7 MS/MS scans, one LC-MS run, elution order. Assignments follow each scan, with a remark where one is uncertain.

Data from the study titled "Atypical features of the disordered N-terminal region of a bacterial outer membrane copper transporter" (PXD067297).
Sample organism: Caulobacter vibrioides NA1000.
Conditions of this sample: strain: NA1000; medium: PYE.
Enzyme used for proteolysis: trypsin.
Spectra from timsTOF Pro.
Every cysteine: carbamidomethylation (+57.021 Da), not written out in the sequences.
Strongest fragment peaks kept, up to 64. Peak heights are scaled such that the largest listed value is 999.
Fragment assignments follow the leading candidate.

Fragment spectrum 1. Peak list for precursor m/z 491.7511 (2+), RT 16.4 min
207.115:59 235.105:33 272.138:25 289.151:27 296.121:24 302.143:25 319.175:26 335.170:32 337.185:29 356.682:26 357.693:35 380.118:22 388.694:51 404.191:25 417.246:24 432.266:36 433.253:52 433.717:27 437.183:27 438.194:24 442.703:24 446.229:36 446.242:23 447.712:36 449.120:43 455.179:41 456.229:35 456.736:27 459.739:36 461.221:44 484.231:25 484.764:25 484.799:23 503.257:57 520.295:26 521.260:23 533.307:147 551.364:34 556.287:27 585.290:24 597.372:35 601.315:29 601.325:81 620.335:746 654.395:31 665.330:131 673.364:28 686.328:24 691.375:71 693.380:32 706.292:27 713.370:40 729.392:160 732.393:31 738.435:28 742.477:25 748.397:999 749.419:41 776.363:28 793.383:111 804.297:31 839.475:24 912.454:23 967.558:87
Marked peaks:
ion	m/z
a2	207.115
b2	235.105
y3-17	302.143
y3	319.175
y7-18(2+)	337.185
y9-17(2+)	447.712
y9(2+)	456.229
y5	533.307
y6	620.335
y7-18	673.364
y7	691.375
y8	748.397
Interpretation: AYGASTLSGR
Confidence: 99%

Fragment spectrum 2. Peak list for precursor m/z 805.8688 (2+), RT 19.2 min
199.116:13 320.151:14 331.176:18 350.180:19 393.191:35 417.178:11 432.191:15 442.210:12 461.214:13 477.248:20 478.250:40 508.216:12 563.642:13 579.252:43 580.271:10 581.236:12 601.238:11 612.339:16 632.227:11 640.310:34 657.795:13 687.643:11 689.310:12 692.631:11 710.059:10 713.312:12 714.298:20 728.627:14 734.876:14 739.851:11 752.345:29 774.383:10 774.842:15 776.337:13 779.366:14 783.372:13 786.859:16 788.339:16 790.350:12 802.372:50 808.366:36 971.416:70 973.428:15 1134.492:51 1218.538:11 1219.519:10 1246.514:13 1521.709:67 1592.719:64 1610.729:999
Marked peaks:
ion	m/z
b3-18	331.176
y3	393.191
b4	477.248
y4	508.216
y5	579.252
b5	640.310
y6-18	689.310
y11(2+)	713.312
y7-18	790.350
y7	808.366
y8	971.416
y9	1134.492
b10	1218.538
parent	1610.729
Interpretation: GKYQYYTQADMSR
Confidence: 99%

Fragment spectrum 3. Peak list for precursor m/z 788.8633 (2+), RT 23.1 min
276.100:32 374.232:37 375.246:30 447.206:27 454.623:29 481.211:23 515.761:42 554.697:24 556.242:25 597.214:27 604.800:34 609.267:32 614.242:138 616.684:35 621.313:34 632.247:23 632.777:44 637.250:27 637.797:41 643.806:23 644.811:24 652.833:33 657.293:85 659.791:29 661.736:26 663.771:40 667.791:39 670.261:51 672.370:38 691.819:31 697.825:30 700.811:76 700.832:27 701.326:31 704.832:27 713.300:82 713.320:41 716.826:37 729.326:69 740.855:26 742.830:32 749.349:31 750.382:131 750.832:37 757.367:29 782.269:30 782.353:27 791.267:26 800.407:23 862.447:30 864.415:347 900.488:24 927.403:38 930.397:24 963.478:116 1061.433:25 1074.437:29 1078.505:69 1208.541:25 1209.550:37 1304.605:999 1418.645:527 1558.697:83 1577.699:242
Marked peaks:
ion	m/z
b6-17	597.214
b6	614.242
y12-18(2+)	643.806
b7	713.300
y8	864.415
b9	927.403
y9	963.478
b10	1074.437
y10	1078.505
y12	1304.605
y13	1418.645
Interpretation: SANPEDVDVM(ox)EAGVK
Confidence: 99%

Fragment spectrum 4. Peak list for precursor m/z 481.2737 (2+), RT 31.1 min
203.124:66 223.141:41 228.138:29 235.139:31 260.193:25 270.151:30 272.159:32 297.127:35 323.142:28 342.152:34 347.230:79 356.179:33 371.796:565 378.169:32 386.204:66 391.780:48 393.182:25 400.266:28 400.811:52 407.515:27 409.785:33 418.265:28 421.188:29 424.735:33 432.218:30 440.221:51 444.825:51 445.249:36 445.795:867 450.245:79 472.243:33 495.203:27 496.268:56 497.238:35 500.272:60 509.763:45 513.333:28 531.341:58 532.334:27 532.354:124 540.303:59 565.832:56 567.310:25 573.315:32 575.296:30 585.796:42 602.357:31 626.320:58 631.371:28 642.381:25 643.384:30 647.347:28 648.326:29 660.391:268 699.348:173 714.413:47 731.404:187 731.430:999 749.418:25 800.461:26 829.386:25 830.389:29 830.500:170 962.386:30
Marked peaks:
ion	m/z
a2	203.124
y2	260.193
IAS internal	272.159
y3	347.230
y4	418.265
y5-18	513.333
y5	531.341
y6-18	642.381
y6	660.391
y7-17	714.413
y7	731.430
y8	830.500
Interpretation: MVAEIASLK
Confidence: 99%

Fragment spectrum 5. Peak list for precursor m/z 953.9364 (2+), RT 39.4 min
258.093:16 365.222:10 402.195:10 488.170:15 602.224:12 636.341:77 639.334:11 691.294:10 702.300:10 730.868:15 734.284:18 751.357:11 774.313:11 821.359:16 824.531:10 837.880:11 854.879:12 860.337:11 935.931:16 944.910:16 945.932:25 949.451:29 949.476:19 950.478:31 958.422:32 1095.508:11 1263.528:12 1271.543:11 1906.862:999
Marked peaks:
ion	m/z
y3	365.222
y6	636.341
y7	751.357
y9	949.451
b10	958.422
b13	1271.543
Interpretation: VPMGSDGGAWPTDPSSAFK
Confidence: 60%
Competing matches: something else (40%)

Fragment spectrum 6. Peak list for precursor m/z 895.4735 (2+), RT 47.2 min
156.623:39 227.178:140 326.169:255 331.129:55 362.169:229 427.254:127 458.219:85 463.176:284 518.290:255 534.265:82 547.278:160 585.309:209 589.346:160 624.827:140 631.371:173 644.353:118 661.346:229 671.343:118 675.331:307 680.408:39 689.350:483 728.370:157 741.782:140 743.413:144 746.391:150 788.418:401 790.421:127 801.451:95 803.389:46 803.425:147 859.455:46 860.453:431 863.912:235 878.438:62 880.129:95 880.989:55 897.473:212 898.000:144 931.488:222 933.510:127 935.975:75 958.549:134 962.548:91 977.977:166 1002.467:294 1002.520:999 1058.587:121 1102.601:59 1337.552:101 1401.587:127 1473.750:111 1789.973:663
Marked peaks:
ion	m/z
b2	227.178
DFV internal	362.169
b4	427.254
y4	518.290
y12(2+)	624.827
y5	631.371
b6-18	671.343
b6	689.350
y6	746.391
b7	788.418
y7	803.425
b8	859.455
y8	860.453
y9	931.488
y10	1002.520
Interpretation: LLEADFVAAGGDLETIR
Confidence: 99%

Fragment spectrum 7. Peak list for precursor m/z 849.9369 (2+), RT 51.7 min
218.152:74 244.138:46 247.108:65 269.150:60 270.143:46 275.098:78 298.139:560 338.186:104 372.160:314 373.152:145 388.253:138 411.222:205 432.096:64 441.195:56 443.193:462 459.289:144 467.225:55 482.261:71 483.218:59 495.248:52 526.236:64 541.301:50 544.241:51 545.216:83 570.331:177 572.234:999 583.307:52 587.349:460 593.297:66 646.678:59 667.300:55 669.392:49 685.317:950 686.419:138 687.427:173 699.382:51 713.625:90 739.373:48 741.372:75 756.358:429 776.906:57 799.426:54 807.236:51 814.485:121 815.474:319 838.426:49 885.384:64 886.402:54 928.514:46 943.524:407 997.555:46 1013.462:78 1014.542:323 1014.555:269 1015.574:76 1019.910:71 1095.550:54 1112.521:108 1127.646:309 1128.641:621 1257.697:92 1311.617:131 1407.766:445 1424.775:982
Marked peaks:
ion	m/z
y2	218.152
a2	247.108
b2	275.098
PAE internal	298.139
b3	372.160
y4	388.253
PAEL internal	411.222
b4	443.193
y5	459.289
PAELA internal	482.261
a5	544.241
y6-17	570.331
b5	572.234
y6	587.349
b6-18	667.300
y7-17	669.392
b6	685.317
y7	686.419
b7	756.358
y8	814.485
b8	885.384
y9	943.524
b9	1013.462
y10	1014.555
b10	1112.521
y11	1127.646
b12	1311.617
y14-17	1407.766
y14	1424.775
Interpretation: (pyro)-QYPAELAEQVQAGLAK
Confidence: 99%